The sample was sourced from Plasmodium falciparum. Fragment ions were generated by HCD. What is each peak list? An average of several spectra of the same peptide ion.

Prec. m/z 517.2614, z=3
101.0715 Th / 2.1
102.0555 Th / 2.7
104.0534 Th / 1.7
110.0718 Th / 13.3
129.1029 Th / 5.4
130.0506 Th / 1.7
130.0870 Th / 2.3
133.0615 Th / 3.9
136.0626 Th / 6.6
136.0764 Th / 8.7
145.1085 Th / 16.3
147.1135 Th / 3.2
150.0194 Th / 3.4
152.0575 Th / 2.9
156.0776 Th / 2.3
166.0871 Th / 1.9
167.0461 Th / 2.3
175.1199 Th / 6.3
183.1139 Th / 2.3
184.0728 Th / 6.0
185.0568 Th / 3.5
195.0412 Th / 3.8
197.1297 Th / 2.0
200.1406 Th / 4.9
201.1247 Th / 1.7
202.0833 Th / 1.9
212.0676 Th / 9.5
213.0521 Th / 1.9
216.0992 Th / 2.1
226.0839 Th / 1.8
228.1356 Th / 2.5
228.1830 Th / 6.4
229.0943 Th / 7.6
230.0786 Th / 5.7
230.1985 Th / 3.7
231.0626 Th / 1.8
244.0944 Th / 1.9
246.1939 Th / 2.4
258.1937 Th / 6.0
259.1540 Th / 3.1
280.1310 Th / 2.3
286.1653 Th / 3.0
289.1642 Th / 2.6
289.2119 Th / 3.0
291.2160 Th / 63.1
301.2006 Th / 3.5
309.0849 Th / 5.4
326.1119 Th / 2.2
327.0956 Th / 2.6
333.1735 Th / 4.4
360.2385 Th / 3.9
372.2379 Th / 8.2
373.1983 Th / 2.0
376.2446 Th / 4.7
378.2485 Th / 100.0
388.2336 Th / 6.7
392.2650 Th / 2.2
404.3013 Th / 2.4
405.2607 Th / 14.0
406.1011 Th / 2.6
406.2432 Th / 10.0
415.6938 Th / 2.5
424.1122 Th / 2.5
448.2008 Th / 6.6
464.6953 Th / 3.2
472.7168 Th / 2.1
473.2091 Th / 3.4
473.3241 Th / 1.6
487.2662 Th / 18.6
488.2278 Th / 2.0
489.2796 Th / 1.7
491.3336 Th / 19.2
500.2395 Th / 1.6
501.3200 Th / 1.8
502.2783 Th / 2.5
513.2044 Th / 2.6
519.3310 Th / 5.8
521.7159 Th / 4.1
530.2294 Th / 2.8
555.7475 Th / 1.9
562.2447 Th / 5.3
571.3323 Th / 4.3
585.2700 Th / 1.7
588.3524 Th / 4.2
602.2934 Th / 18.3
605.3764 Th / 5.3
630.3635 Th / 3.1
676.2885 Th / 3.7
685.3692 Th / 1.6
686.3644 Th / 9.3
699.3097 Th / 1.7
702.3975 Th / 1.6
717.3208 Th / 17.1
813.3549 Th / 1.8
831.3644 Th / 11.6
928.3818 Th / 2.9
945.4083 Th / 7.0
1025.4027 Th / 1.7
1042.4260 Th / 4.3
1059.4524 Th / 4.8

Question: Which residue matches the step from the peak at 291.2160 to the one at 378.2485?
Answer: Gap 87.0325: serine (S), residue mass 87.0320.

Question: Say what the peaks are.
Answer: 378.2485 is y2, 291.2160 is y1, 491.3336 is y3, 487.2662 is b3, 602.2934 is b4, 717.3208 is b5, 145.1085 is whole tag, 831.3644 is b6, 372.2379 is b2, 229.0943 is NN internal, 945.4083 is b7, 258.1937 is b1, 230.0786 is ND internal, 605.3764 is y4, 200.1406 is NI-CO internal, 1059.4524 is b8, 1042.4260 is b8-NH3, 588.3524 is y4-NH3, 360.2385 is y2-H2O, 230.1985 is a1, 928.3818 is b7-NH3, 228.1356 is NI internal, 183.1139 is IS-H2O internal, 202.0833 is ND-CO internal, 231.0626 is DD internal, 813.3549 is b6-H2O, 585.2700 is b4-NH3, 699.3097 is b5-H2O, 201.1247 is IS internal, 702.3975 is y5-NH3, 473.3241 is y3-H2O

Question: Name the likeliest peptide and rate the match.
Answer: (+144.10)-INDDDNNNISK(+144.10), probability 0.99